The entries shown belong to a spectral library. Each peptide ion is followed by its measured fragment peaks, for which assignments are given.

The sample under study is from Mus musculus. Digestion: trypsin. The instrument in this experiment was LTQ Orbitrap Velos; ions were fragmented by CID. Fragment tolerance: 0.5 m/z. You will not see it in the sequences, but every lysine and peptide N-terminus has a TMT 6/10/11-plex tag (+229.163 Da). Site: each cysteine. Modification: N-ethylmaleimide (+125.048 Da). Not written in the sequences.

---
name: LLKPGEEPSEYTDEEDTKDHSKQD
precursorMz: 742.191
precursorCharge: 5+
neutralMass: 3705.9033
moz: [407.3, 407.9, 413.2, 422.2, 473.1, 548.8, 549.5, 554.3, 591.4, 597.4, 613.4, 614.0, 619.4, 635.7, 669.5, 690.2, 696.5, 705.4, 706.3, 707.4, 709.1, 710.2, 711.3, 712.1, 715.8, 717.9, 719.5, 723.8, 735.2, 761.1, 766.5, 769.8, 770.5, 773.2, 813.6, 822.1, 828.3, 831.1, 837.5, 843.4, 851.4, 852.0, 865.5, 879.4, 883.9, 884.6, 888.4, 889.2, 895.6, 902.1, 944.1, 949.7, 953.1, 954.0, 955.8, 958.6, 959.7, 960.5, 965.8, 1003.6, 1024.6, 1085.2, 1146.2, 1241.8]
intensity: [3586, 1490, 1240, 1671, 4004, 2957, 1615, 1605, 3201, 4272, 9126, 6182, 1302, 2274, 3630, 3201, 2410, 2681, 4836, 1364, 2939, 2217, 1396, 2578, 8115, 1830, 2622, 3899, 3472, 2546, 4287, 8242, 10000, 1442, 2020, 3235, 4163, 4609, 1593, 1647, 3149, 3706, 1311, 1555, 3557, 1729, 6919, 4802, 4138, 2058, 2352, 1259, 7202, 1648, 8984, 1368, 9634, 2578, 3176, 6226, 1400, 2308, 4172, 1401]
ion: ["b3++", null, null, "y5++", null, "b6++", null, null, null, null, "b7++", null, "y3", null, "y13+++", null, null, "b9++", "y4", "y4 isotope", "y8++", null, null, null, null, null, null, "y14+++", null, null, null, "b10++", null, null, "b3", null, "y17+++", "y10++", null, "y5", "b11++", null, null, null, null, null, null, null, "y11++", "b12++", "y12-H2O++", "b5-H2O or b19-H2O+++", "y12++", null, "b19+++", "y6", "b13++", null, "y21+++", "y13++", null, "y14++", "b16++", "y17++"]
Estimated confidence: very high, 99%

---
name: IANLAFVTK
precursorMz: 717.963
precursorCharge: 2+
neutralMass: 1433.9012
moz: [230.1, 315.2, 343.3, 376.3, 414.3, 477.3, 478.2, 500.5, 528.3, 529.3, 576.4, 608.9, 613.5, 632.4, 639.2, 641.4, 675.8, 681.6, 684.5, 685.6, 686.9, 689.9, 694.6, 696.0, 697.0, 699.9, 700.6, 701.4, 702.3, 703.5, 705.4, 706.3, 707.3, 709.4, 710.6, 712.5, 723.5, 731.6, 768.8, 794.5, 795.4, 804.4, 807.9, 836.4, 859.5, 860.5, 889.1, 906.7, 907.6, 958.6, 1004.4, 1021.5, 1022.7, 1059.7, 1075.6, 1092.6, 1093.5, 1205.8, 1276.7, 1277.7, 1278.7, 1279.7, 1280.7, 1281.7]
intensity: [2476, 1549, 4509, 2959, 2642, 5410, 858, 853, 4849, 1042, 4795, 928, 2646, 938, 1049, 8418, 1324, 1338, 1782, 1450, 1393, 898, 859, 5039, 1158, 1050, 869, 1158, 2211, 2278, 1384, 1755, 2445, 9575, 958, 2893, 2913, 1763, 876, 10000, 1890, 961, 1085, 858, 5137, 931, 952, 837, 3223, 4844, 1342, 5151, 896, 2185, 1443, 7896, 1746, 1497, 3062, 3918, 4050, 4272, 4080, 1619]
ion: [null, "a1", "b1", "y1", "b2", "y2", "y2 isotope", "a3", "b3", "b3 isotope", "y3", null, null, null, null, "b4", null, null, null, null, null, null, null, null, null, null, null, null, null, null, null, null, null, "precursor-H2O++", null, "b5", "y4", null, null, "y5", "y5 isotope", null, null, null, "b6", "b6 isotope", null, null, "y6", "b7", null, "y7", "y7 isotope", "b8", null, "y8", "y8 isotope", null, null, null, null, null, null, null]
Estimated confidence: very high, 99%

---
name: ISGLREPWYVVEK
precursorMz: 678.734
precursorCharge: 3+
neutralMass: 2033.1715
moz: [230.2, 315.3, 343.3, 376.2, 377.3, 378.9, 429.4, 434.9, 443.4, 483.6, 487.3, 505.3, 506.3, 562.6, 570.7, 571.4, 572.3, 585.0, 600.3, 604.4, 605.4, 617.4, 652.2, 652.9, 657.7, 658.4, 663.9, 666.7, 668.1, 673.0, 702.1, 703.5, 704.4, 716.1, 717.0, 718.7, 739.6, 765.7, 766.6, 803.3, 830.3, 831.0, 838.1, 839.4, 846.8, 847.7, 866.4, 867.5, 868.5, 869.4, 903.3, 904.1, 930.3, 931.2, 932.2, 938.9, 939.7, 940.7, 941.6, 1149.6, 1150.6, 1151.6, 1152.6, 1332.7]
intensity: [935, 303, 582, 1743, 414, 1592, 1729, 526, 2057, 527, 533, 2043, 742, 867, 493, 528, 309, 1248, 512, 2998, 1412, 352, 630, 789, 349, 412, 303, 2167, 457, 660, 797, 1837, 785, 3191, 479, 312, 392, 1979, 351, 705, 2332, 576, 309, 1107, 4578, 639, 1100, 703, 1461, 928, 2305, 365, 628, 748, 800, 4463, 9922, 10000, 1521, 1117, 1306, 775, 455, 316]
ion: [null, "a1", "b1", "y1", "y1 isotope", "b5++", null, null, "b6++", null, null, "y2", "y2 isotope", null, null, null, null, "b8++", "b4", "y3", "y3 isotope", null, null, null, null, null, null, "b9++", null, null, null, "y4", "y4 isotope", "b10++", null, null, null, "b11++ or y10-H2O++", null, null, "b12++", null, null, null, "y12++", null, "y5", null, "b6-NH3", "b6-NH3 isotope", null, null, null, null, null, null, null, null, null, "y7", "b8-H2O", null, null, null]
Estimated confidence: very high, 99%